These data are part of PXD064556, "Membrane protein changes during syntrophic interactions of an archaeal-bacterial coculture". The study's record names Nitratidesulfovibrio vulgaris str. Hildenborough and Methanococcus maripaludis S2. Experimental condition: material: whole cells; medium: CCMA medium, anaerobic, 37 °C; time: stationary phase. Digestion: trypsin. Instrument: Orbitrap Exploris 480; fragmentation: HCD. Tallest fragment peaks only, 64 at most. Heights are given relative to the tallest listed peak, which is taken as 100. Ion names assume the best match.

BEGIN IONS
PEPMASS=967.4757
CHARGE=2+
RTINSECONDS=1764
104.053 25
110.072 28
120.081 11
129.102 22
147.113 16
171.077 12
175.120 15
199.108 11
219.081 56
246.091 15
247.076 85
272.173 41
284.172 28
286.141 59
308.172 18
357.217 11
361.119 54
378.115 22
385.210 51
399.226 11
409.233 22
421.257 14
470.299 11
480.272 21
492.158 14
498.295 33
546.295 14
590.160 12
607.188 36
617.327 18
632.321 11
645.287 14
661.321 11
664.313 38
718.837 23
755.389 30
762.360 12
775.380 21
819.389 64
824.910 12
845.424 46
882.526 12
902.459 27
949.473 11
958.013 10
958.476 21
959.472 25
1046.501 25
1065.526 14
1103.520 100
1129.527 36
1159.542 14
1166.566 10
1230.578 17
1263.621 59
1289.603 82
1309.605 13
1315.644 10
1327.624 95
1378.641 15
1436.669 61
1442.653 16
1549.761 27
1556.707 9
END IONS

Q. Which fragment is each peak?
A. 175.120 y1, 272.173 y2, 409.233 y3, 480.272 y4, 617.327 y5, 845.424 y7, 959.472 y8, 1046.501 y9, 1103.520 y10, 1289.603 y11, 1436.669 y12, 718.837 y12^2+, 1549.761 y13, 775.380 y13^2+, 824.910 y14^2+, 286.141 b3, 385.210 b4, 498.295 b5, 357.217 a4, 470.299 a5, 958.476 parent-H2O^2+, 104.053 M immonium, 110.072 H immonium, 120.081 F immonium

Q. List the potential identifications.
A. {"ADVVLFWGSNPMHAHPR": "strong"}

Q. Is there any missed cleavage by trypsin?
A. No, none.

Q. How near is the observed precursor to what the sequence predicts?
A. The theoretical value, m/z 967.4781, yields a relative error of -2.5 ppm.

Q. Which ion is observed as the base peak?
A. That's y10 at m/z 1103.520, in other words the last 10 residues (GSNPMHAHPR), charge 1+.